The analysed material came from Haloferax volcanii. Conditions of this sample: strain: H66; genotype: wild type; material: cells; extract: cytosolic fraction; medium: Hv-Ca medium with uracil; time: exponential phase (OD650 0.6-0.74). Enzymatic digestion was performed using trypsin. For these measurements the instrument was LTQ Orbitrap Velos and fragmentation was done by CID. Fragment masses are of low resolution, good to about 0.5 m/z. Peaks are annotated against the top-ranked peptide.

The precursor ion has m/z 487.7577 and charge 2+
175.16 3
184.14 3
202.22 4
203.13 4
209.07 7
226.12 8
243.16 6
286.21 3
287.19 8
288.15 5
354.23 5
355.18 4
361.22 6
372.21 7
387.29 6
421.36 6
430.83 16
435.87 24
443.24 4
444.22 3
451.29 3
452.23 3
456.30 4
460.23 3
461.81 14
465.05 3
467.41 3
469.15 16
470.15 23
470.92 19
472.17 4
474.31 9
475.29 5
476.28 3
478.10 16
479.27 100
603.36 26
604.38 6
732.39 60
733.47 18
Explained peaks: 175.16 -> y1 +R; 361.22 -> y2 +W; 474.31 -> y3 +L; 603.36 -> y4 +E; 732.39 -> y5 +E; 430.83 -> y6 2+ +K; 243.16 -> b2 +NK; 372.21 -> b3 +E; 456.30 -> y3-H2O; 226.12 -> b2-NH3; 354.23 -> b3-H2O; 604.38 -> y4 isotope; 733.47 -> y5 isotope
Suggested sequence: NKEELWR
Confidence in the match: 0.99
Alternatives: none close
Theoretical neutral mass: 973.4981 Da | Precursor error: +2.8 ppm | Explained intensity: 37% | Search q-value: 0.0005 | Source protein: Small ribosomal subunit protein uS4 (rps4, A0A558G966) | Location: 36-42 | Protein's organism: Haloferax volcanii | Observed mass: 973.501 Da | Order not fixed by the main ion series: none